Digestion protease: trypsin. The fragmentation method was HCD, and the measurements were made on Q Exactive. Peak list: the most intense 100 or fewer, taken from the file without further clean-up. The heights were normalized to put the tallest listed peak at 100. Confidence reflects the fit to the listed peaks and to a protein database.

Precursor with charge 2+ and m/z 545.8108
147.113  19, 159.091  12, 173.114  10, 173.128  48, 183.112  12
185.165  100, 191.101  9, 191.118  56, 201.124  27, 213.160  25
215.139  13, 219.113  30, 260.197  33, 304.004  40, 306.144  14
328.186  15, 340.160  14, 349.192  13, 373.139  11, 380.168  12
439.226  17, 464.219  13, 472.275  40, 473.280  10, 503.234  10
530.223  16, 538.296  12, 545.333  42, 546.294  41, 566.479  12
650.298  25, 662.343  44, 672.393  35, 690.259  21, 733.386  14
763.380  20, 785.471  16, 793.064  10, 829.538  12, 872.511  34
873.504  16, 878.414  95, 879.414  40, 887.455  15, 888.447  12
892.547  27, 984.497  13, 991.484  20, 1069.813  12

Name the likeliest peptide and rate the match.
AFSLSLPDLK (firm)

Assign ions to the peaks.
191.118 [a2], 472.275 [y4], 672.393 [y6], 872.511 [y8], 260.197 [y2], 219.113 [b2], 147.113 [y1], 785.471 [y7], 328.186 [y6-NH3++], 306.144 [b3], 473.280 [y4 isotope]
Likely co-fragmented peptide: VLDLWDMAK/2 at m/z 545.78, with 213.160 [b2], 349.192 [y3], 464.219 [y4], 650.298 [y5], 763.380 [y6], 878.414 [y7]